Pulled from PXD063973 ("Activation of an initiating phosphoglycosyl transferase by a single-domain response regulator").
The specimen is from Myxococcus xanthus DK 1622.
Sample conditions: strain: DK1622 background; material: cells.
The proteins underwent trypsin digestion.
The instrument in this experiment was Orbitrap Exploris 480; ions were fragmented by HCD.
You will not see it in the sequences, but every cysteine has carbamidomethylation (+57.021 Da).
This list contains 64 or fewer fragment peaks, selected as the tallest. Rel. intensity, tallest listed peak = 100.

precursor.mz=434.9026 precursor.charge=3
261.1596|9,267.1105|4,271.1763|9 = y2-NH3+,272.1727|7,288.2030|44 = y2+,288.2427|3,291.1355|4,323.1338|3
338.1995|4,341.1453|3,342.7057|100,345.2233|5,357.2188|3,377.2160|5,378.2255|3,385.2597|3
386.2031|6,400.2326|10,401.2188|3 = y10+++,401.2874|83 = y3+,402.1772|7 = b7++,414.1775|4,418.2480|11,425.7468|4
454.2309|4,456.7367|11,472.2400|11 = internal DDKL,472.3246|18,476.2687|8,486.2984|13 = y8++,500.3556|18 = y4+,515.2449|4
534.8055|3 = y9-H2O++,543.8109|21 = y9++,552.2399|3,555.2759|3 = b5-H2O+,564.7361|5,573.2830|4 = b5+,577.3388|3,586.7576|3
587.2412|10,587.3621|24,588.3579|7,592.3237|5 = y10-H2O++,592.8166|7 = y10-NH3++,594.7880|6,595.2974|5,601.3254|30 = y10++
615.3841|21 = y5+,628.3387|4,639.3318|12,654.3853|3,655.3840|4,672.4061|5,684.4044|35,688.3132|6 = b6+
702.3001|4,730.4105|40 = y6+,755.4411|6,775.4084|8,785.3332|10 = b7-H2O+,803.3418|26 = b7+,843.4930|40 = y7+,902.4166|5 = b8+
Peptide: TDDKLDDVLLR
Posterior probability: 99%
Molecular formula: C55H95N15O21; Monoisotopic mass: 1301.6827 Da; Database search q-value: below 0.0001; Protein's organism: Myxococcus xanthus; Observed mass: 1301.686 Da